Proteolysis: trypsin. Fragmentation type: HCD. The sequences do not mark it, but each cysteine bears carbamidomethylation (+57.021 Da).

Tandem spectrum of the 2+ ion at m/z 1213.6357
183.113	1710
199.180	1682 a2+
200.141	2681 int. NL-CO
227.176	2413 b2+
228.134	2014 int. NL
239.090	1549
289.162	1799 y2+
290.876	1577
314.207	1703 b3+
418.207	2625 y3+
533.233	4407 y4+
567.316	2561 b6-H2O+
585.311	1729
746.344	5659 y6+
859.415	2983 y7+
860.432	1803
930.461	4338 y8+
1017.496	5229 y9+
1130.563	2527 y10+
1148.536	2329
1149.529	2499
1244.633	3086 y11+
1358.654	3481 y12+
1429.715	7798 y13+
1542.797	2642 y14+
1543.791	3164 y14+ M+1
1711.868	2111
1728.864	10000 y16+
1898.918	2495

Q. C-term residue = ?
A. R = arginine.

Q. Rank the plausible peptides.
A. ILSVDGIGEIANNLSALNVDENR (confident)